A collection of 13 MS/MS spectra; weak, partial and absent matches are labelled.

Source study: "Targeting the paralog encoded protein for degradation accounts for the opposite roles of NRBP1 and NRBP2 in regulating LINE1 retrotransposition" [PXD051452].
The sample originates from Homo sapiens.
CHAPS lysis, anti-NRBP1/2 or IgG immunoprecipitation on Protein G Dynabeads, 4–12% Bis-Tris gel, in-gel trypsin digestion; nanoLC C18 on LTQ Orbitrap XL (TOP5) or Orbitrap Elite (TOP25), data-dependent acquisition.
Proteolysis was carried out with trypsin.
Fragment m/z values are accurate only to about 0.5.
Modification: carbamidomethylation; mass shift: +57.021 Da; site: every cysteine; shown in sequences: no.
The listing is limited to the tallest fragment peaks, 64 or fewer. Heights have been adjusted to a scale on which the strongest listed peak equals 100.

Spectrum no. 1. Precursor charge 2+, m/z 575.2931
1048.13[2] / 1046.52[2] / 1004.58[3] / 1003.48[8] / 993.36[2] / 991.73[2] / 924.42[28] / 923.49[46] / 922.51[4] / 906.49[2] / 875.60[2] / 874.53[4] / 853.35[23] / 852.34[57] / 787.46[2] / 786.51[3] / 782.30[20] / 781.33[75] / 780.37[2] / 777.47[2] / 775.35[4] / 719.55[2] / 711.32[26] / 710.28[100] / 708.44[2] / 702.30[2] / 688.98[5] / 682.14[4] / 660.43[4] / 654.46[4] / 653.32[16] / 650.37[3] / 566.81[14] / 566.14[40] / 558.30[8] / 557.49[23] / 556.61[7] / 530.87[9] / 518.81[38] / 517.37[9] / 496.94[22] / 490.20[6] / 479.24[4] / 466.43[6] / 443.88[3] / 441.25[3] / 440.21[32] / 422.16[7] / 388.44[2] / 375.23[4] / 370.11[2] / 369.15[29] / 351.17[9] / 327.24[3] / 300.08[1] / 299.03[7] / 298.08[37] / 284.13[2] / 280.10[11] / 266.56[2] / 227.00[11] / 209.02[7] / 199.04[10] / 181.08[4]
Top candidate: (+42.01)-ALAAAGYDVEK 80%
Annotation:
- 199.04: a2
- 209.02: b2-H2O
- 227.00: b2
- 280.10: b3-H2O
- 298.08: b3
- 327.24: y5(2+)
- 351.17: b4-H2O
- 369.15: b4
- 370.11: b4 isotope
- 375.23: y3
- 422.16: b5-H2O
- 440.21: b5
- 441.25: b5 isotope
- 479.24: b6-H2O
- 490.20: y4
- 518.81: y10(2+)
- 566.14: parent-H2O(2+)
- 653.32: y5
- 654.46: y5 isotope
- 660.43: b7
- 710.28: y6
- 711.32: y6 isotope
- 775.35: b8
- 781.33: y7
- 782.30: y7 isotope
- 852.34: y8
- 853.35: y8 isotope
- 874.53: b9
- 875.60: b9 isotope
- 923.49: y9
- 924.42: y9 isotope
- 1003.48: b10
- 1004.58: b10 isotope

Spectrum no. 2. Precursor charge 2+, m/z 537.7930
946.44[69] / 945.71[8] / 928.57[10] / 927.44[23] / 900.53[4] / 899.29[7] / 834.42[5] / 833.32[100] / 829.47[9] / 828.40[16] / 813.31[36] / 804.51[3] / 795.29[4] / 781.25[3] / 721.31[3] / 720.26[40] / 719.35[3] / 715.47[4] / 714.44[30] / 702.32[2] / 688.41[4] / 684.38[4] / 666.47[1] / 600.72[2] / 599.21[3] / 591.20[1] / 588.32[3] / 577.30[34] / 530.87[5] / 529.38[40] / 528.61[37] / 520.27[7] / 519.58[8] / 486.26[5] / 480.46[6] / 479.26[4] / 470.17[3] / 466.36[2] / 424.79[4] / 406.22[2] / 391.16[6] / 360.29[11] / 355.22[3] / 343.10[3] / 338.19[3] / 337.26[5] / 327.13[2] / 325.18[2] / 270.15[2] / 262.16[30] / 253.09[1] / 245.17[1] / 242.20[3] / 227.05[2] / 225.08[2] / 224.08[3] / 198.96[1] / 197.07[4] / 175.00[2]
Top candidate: KLLE(+14.02)GEESR 90%
Precursor error: -0.2 ppm
Explained intensity: 61%
Annotation:
- 175.00: y1
- 224.08: b2-H2O
- 242.20: b2
- 262.16: y2
- 337.26: b3-H2O
- 355.22: b3
- 391.16: y3
- 520.27: y4
- 528.61: parent-H2O(2+)
- 577.30: y5
- 684.38: b6
- 702.32: y6-H2O
- 720.26: y6
- 721.31: y6 isotope
- 813.31: b7
- 833.32: y7
- 834.42: y7 isotope
- 946.44: y8

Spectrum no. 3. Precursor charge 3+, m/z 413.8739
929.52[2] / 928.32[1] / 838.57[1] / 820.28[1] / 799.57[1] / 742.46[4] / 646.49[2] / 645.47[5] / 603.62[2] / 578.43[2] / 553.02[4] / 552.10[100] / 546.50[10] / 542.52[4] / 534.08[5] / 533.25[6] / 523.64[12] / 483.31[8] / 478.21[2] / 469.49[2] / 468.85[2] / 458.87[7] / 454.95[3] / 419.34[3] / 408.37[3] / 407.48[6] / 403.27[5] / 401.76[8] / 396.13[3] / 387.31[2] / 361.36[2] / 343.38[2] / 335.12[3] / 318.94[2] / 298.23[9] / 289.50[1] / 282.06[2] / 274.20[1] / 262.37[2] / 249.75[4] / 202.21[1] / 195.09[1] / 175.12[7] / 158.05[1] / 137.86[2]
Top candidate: HGERDVE(+14.02)VER 90%
Precursor error: -0.4 ppm
Explained intensity: 67%
From protein: Plectin (PLEC, Q15149)
Taxon: Homo sapiens
Annotation:
- 175.12: y1
- 298.23: b5(2+)
- 403.27: y3
- 419.34: b7(2+)
- 458.87: y7(2+)
- 468.85: b8(2+)
- 523.64: y8(2+)
- 533.25: b9(2+)
- 546.50: y4
- 552.10: y9(2+)
- 645.47: y5
- 646.49: y5 isotope
- 742.46: y6-H2O

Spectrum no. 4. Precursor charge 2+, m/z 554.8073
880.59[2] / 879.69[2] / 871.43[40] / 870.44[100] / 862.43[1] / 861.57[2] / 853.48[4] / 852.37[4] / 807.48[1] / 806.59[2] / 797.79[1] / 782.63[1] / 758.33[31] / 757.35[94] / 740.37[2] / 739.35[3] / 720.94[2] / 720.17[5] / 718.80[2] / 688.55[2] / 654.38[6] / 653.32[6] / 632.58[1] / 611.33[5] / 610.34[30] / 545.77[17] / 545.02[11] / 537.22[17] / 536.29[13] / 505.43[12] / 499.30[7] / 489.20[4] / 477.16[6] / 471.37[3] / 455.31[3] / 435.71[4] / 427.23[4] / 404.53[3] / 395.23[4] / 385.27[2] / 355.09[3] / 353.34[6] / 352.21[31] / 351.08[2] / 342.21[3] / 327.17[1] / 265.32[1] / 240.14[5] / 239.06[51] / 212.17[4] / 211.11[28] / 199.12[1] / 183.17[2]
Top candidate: (+26.02)-VLIFSQM(+15.99)TK 65%
Annotation:
- 211.11: a2
- 239.06: b2
- 352.21: b3
- 353.34: b3 isotope
- 395.23: y3
- 435.71: y7(2+)
- 471.37: a4
- 499.30: b4
- 545.77: parent-H2O(2+)
- 610.34: y5
- 611.33: y5 isotope
- 739.35: y6-H2O
- 757.35: y6
- 758.33: y6 isotope
- 852.37: y7-H2O
- 861.57: b7
- 862.43: b7 isotope
- 870.44: y7
- 871.43: y7 isotope

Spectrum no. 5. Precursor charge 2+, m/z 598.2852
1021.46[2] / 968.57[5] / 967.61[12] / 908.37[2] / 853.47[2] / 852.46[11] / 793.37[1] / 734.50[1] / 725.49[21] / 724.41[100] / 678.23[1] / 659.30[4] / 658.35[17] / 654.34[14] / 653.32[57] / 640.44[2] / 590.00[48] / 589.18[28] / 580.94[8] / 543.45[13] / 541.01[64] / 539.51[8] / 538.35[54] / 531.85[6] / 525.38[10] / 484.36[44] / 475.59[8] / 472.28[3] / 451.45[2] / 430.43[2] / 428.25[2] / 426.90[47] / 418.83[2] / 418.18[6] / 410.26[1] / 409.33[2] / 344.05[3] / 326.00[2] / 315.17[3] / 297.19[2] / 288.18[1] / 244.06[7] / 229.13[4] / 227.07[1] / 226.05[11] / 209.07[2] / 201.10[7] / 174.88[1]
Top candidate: DLDKADSM(+31.99)IR 90%
Precursor error: +0.7 ppm
Explained intensity: 82%
From protein: Plectin (PLEC, Q15149)
Taxon: Homo sapiens
Annotation:
- 201.10: a2
- 229.13: b2
- 426.90: y7(2+)
- 451.45: y3
- 472.28: b4
- 484.36: y8(2+)
- 525.38: b5-H2O
- 531.85: y9-H2O(2+)
- 538.35: y4
- 539.51: y4 isotope
- 541.01: y9(2+)
- 543.45: b5
- 589.18: parent-H2O(2+)
- 653.32: y5
- 654.34: y5 isotope
- 658.35: b6
- 659.30: b6 isotope
- 724.41: y6
- 725.49: y6 isotope
- 852.46: y7
- 853.47: y7 isotope
- 967.61: y8
- 968.57: y8 isotope
- 1021.46: b9

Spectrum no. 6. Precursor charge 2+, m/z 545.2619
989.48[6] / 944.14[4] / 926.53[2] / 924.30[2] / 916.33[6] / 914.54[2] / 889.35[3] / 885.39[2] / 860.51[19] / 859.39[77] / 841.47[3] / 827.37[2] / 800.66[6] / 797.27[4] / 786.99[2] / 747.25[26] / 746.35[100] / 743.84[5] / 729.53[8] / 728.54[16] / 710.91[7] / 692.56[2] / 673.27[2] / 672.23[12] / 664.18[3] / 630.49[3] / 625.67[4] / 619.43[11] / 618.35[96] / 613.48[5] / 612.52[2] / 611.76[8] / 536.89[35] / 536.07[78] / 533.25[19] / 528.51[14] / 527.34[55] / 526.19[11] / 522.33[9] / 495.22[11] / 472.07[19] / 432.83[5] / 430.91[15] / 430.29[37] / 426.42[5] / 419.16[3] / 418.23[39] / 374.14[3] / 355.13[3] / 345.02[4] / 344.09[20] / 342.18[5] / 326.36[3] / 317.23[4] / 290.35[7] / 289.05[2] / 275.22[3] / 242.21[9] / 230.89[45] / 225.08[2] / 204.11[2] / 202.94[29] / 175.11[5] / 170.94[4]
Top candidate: SE(+14.02)IQAEQDR 85%
Precursor error: -0.5 ppm
Explained intensity: 66%
From protein: MICOS complex subunit MIC60 (IMMT, Q16891)
Taxon: Homo sapiens
Annotation:
- 175.11: y1
- 202.94: a2
- 230.89: b2
- 344.09: b3
- 418.23: y3
- 419.16: y3 isotope
- 430.29: y7(2+)
- 472.07: b4
- 526.19: b5-NH3
- 536.07: parent-H2O(2+)
- 618.35: y5
- 619.43: y5 isotope
- 672.23: b6
- 673.27: b6 isotope
- 746.35: y6
- 747.25: y6 isotope
- 841.47: y7-H2O
- 859.39: y7
- 860.51: y7 isotope

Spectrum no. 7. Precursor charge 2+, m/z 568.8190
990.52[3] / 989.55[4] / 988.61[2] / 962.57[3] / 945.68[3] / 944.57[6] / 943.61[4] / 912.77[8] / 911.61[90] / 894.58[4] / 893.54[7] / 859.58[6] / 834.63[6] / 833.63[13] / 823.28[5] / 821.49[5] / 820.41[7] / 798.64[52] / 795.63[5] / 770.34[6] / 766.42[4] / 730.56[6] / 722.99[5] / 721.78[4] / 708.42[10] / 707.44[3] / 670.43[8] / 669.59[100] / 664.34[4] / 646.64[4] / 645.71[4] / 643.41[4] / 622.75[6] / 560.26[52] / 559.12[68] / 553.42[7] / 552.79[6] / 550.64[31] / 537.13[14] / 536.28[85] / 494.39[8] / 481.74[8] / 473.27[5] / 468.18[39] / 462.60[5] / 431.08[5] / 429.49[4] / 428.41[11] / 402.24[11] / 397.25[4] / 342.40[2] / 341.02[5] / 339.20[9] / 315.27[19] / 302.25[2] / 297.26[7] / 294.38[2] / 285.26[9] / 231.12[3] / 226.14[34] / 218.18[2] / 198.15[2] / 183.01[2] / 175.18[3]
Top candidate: (+26.02)-AQLEPVASPAK 80%
Annotation:
- 198.15: a2
- 218.18: y2
- 226.14: b2
- 297.26: y3-H2O
- 315.27: y3
- 339.20: b3
- 402.24: y4
- 468.18: b4
- 473.27: y5
- 664.34: b6
- 669.59: y7
- 670.43: y7 isotope
- 707.44: a7
- 798.64: y8
- 893.54: y9-H2O
- 911.61: y9
- 912.77: y9 isotope
- 962.57: a10

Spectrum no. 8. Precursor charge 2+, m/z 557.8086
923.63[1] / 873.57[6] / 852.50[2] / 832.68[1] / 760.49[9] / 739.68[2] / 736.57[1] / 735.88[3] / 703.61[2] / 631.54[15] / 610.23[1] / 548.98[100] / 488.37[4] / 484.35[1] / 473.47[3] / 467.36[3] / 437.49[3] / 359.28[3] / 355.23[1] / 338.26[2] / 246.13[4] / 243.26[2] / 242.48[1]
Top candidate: QLLEE(+14.02)ELAR 90%
Precursor error: -0.3 ppm
Explained intensity: 88%
From protein: Plectin (PLEC, Q15149)
Taxon: Homo sapiens
Annotation:
- 246.13: y2
- 338.26: b3-NH3
- 359.28: y3
- 437.49: y7(2+)
- 467.36: b4-NH3
- 484.35: b4
- 488.37: y4
- 548.98: parent-H2O(2+)
- 631.54: y5
- 760.49: y6
- 852.50: b7-NH3
- 873.57: y7

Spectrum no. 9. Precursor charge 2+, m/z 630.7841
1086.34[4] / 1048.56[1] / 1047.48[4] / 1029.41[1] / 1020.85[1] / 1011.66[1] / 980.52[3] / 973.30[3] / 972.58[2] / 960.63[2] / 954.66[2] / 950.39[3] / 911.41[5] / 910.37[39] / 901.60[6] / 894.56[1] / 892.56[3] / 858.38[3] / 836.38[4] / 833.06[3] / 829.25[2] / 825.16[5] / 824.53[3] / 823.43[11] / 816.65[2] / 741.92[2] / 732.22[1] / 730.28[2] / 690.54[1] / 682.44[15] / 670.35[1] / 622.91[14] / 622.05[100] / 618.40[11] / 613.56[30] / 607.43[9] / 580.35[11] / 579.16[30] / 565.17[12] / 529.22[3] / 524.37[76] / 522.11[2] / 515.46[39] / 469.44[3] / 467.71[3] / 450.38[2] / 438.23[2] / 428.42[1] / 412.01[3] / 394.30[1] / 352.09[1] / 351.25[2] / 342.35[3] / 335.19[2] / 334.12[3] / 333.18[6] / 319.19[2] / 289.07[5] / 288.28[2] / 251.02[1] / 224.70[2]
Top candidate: NVHSEDFE(+14.02)NR 90%
Precursor error: +0.5 ppm
Explained intensity: 68%
From protein: Activity-dependent neuroprotector homeobox protein (ADNP, Q9H2P0)
Taxon: Homo sapiens
Annotation:
- 289.07: y2
- 333.18: b3-H2O
- 438.23: b4
- 515.46: y8-H2O(2+)
- 524.37: y8(2+)
- 579.16: y4
- 580.35: y4 isotope
- 622.05: parent-H2O(2+)
- 682.44: b6
- 823.43: y6
- 824.53: y6 isotope
- 910.37: y7
- 911.41: y7 isotope
- 972.58: b8
- 1047.48: y8
- 1048.56: y8 isotope
- 1086.34: b9

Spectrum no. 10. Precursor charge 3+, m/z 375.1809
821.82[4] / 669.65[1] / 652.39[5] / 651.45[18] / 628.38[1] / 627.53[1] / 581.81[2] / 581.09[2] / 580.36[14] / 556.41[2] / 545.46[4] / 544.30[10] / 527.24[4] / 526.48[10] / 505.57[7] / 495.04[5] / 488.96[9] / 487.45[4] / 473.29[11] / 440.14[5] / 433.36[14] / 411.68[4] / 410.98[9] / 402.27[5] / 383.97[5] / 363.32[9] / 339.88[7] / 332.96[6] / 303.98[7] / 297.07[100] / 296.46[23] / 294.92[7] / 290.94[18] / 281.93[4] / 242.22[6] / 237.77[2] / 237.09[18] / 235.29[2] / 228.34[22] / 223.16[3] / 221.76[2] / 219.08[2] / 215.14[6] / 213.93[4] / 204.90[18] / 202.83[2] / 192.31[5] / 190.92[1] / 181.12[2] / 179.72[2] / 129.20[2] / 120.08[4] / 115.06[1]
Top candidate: (+26.02)-HHTAAFEER 85%
Precursor error: +0.2 ppm
Explained intensity: 34%
From protein: Plectin (PLEC, Q15149)
Taxon: Homo sapiens
Annotation:
- 120.08: immonium F
- 228.34: b4-H2O(2+)
- 237.09: b4(2+)
- 290.94: y4(2+)
- 402.27: b3
- 410.98: b7(2+)
- 433.36: y3
- 473.29: b4
- 544.30: b5
- 545.46: b5 isotope
- 580.36: y4
- 651.45: y5
- 652.39: y5 isotope

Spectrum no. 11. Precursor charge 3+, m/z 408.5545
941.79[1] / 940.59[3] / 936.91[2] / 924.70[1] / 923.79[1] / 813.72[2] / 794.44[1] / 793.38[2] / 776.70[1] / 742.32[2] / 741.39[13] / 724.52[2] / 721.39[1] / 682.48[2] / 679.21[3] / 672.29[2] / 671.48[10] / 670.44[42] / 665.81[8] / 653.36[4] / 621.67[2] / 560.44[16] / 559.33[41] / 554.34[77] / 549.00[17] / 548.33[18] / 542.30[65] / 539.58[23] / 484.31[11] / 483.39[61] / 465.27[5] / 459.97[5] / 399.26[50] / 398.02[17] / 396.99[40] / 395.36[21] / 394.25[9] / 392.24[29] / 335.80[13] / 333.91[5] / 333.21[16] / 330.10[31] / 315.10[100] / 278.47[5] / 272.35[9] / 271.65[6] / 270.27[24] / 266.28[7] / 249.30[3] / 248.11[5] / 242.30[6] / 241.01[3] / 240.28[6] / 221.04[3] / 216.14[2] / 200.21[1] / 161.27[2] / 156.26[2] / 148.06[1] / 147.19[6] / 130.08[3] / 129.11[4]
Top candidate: RLEE(+14.02)QAAQHK 85%
Precursor error: -0.1 ppm
Explained intensity: 49%
From protein: Plectin (PLEC, Q15149)
Taxon: Homo sapiens
Annotation:
- 147.19: y1
- 266.28: y2-H2O
- 270.27: b2
- 271.65: b4(2+)
- 335.80: b5(2+)
- 394.25: y3-H2O
- 399.26: b3
- 465.27: y4-H2O
- 483.39: y4
- 484.31: y4 isotope
- 539.58: b9(2+)
- 542.30: b4
- 554.34: y5
- 653.36: b5-NH3
- 670.44: b5
- 671.48: b5 isotope
- 682.48: y6
- 741.39: b6
- 742.32: b6 isotope
- 940.59: b8

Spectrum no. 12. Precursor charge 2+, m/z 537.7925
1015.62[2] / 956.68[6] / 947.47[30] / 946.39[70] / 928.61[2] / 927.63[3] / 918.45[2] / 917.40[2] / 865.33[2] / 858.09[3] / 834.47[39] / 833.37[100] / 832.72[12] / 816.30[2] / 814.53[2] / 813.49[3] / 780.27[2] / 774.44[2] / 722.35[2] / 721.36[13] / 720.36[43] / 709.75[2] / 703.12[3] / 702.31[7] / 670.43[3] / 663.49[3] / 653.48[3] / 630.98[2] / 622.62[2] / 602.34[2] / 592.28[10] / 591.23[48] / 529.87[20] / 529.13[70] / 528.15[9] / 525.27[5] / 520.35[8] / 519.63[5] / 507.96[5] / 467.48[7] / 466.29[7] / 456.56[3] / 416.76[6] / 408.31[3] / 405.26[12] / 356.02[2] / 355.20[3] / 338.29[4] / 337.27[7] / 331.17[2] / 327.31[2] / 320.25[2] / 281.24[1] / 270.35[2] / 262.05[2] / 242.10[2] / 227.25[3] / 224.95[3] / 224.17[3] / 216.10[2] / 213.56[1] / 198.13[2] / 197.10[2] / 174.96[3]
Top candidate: KLLEGEE(+14.02)SR 85%
Precursor error: -1.2 ppm
Explained intensity: 76%
Annotation:
- 174.96: y1
- 224.17: b2-H2O
- 242.10: b2
- 262.05: y2
- 337.27: b3-H2O
- 355.20: b3
- 405.26: y3
- 466.29: b4-H2O
- 529.13: parent-H2O(2+)
- 591.23: y5
- 592.28: y5 isotope
- 670.43: b6
- 702.31: y6-H2O
- 703.12: y6-H2O isotope
- 720.36: y6
- 721.36: y6 isotope
- 813.49: b7
- 816.30: y7-NH3
- 833.37: y7
- 834.47: y7 isotope
- 946.39: y8
- 947.47: y8 isotope

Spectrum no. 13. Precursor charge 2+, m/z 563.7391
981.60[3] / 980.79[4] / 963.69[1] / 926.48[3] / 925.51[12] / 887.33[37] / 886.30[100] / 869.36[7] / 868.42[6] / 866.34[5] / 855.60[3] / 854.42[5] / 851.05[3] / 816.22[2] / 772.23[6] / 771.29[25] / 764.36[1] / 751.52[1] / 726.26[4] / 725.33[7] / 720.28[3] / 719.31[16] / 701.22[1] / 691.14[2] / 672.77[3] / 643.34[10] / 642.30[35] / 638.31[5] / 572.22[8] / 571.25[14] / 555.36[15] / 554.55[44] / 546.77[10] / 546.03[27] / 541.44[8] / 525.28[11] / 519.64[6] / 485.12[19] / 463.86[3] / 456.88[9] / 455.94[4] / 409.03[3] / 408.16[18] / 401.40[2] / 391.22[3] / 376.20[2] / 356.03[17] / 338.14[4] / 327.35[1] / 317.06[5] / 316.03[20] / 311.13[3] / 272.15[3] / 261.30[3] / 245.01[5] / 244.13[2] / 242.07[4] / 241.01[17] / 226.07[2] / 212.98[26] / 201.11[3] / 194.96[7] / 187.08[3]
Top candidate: (+26.02)-DVDEAYM(+15.99)NK 85%
Precursor error: -1.1 ppm
Explained intensity: 64%
From protein: Keratin, type II cytoskeletal 8 (KRT8, P05787)
Taxon: Homo sapiens
Annotation:
- 212.98: a2
- 241.01: b2
- 244.13: y2-NH3
- 338.14: b3-H2O
- 356.03: b3
- 391.22: y3-NH3
- 408.16: y3
- 409.03: y3 isotope
- 485.12: b4
- 554.55: parent-H2O(2+)
- 571.25: y4
- 642.30: y5
- 643.34: y5 isotope
- 701.22: b6-H2O
- 719.31: b6
- 720.28: b6 isotope
- 771.29: y6
- 772.23: y6 isotope
- 866.34: b7
- 869.36: y7-NH3
- 886.30: y7
- 887.33: y7 isotope